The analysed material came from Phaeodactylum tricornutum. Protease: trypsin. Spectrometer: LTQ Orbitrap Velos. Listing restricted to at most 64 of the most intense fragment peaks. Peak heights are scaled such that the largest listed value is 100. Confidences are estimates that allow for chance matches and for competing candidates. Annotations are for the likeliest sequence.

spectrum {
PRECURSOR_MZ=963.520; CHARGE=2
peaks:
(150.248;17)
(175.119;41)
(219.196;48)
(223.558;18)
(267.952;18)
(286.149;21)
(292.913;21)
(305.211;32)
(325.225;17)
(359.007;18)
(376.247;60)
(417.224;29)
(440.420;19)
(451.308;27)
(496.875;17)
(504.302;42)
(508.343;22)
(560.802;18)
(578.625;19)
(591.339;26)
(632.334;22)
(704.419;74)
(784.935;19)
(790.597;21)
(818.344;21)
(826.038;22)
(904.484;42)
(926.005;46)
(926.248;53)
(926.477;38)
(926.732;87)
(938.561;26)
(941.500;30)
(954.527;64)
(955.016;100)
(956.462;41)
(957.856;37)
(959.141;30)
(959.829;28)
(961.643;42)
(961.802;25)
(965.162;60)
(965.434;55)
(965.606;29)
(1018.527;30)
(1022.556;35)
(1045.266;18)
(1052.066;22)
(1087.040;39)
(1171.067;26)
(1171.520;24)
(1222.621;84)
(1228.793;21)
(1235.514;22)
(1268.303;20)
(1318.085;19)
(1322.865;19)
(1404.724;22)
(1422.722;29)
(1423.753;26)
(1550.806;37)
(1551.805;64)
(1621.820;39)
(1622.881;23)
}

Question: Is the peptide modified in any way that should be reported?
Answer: Yes. Mods: an iTRAQ 8-plex tag on the N-terminus.

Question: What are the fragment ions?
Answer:
- y1, 175.119
- y8, 904.484
- y9, 1018.527
- y11, 1222.621
- y13, 1422.722
- y14, 1550.806
- b1, 376.247
- b2, 504.302
- b3, 591.339
- b4, 704.419
- b7, 1022.556
- b13, 1622.881
- y2-H2O, 286.149
- y13-H2O, 1404.724
- precursor-H2O²⁺, 954.527
- precursor-NH3²⁺, 955.016
- intact tag, 305.211
- y14 isotope, 1551.805

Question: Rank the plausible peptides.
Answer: [iTRAQ8plex]-AQSIGFNPTALFAER
Probability correct: 99%

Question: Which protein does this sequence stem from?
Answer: Translation initiation factor eIF2B subunit epsilon (PHATRDRAFT_46479, B7G1D3), residues 514 to 528.

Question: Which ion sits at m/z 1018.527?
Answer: The peak at m/z 1018.527 comes from y9, that is, the last 9 residues (NPTALFAER), charge 1+.